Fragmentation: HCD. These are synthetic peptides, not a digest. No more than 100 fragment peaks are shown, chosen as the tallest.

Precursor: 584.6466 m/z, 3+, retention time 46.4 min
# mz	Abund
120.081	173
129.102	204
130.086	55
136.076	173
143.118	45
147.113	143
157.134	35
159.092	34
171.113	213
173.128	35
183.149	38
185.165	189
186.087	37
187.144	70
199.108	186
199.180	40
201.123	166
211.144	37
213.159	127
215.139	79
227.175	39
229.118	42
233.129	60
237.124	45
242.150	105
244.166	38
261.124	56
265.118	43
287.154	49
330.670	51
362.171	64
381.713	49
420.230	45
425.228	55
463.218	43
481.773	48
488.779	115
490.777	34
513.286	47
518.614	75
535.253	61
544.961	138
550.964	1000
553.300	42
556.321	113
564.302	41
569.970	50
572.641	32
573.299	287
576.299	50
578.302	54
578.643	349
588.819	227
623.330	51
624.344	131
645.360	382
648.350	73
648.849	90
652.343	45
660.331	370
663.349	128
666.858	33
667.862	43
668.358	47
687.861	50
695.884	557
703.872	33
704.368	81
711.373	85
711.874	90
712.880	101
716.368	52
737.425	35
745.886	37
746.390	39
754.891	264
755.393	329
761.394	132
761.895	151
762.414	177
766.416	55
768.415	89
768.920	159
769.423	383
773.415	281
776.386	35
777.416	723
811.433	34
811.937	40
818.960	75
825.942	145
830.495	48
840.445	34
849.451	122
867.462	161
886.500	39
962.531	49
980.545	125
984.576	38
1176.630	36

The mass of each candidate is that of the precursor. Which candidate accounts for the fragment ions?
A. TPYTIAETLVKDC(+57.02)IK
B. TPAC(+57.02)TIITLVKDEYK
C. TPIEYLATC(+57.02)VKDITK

TPYTIAETLVKDC(+57.02)IK, option A. In terms of matched b and y ions, the counts are 20 for A, 4 for B and 4 for C.

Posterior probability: 99%
Assigned peaks:
129.10	y1-H2O
130.09	y1-NH3
136.08	immonium Y
147.11	y1
171.11	a2
199.11	b2
362.17	b3
381.71	y6^2+
420.23	y3
463.22	b4
488.78	y8^2+
518.61	y13^3+
535.25	y4
550.96	y14^3+
553.30	y9^2+
576.30	b5
578.64	precursor-H2O^3+
588.82	y10^2+
645.36	y11^2+
663.35	y5
666.86	b12^2+
695.88	y12^2+
762.41	y6
768.42	y13-H2O^2+
768.92	y13-H2O^2+ isotope
776.39	b7
777.42	y13^2+
825.94	y14^2+
1176.63	y10